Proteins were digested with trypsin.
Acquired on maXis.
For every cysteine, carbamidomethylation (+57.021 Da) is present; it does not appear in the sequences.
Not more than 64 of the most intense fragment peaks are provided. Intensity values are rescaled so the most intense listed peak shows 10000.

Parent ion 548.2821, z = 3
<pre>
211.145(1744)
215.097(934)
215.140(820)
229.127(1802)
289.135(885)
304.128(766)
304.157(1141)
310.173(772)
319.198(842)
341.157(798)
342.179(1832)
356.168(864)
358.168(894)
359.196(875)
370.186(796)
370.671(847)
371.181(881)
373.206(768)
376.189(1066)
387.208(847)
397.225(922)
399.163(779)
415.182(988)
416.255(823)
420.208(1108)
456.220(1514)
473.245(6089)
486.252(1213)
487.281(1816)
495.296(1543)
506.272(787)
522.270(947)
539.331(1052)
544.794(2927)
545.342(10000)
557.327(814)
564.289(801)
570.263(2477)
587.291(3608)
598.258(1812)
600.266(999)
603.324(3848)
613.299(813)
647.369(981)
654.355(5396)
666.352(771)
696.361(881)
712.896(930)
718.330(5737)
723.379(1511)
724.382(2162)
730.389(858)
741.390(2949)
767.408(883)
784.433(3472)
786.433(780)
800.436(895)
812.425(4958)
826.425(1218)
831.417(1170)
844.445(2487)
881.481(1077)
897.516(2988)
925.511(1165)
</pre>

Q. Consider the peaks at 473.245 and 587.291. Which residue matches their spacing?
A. Observed 114.046, residue mass 114.043, matched to asparagine (N).

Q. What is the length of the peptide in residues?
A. 15 amino acid residues.

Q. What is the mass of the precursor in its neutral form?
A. The value is 1641.824 Da, the product of (m/z − 1.00728) and 3.

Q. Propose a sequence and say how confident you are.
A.
1) RPITADSALMNPNSR: 99%

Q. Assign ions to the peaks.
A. 473.245 y4+ | 718.330 y6+ | 654.355 b6+ | 812.425 b8+ | 587.291 y5+ | 784.433 a8+ | 897.516 a9+ | 741.390 b7+ | 570.263 y5-NH3+ | 456.220 y4-NH3+ | 723.379 b7-H2O+ | 831.417 y7+ | 925.511 b9+ | 376.189 y3+ | 539.331 b5+

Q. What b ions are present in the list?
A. b5, b6, b7, b8 and b9.

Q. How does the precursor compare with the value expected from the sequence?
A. The theoretical value, m/z 548.2825, yields a relative error of -0.7 ppm.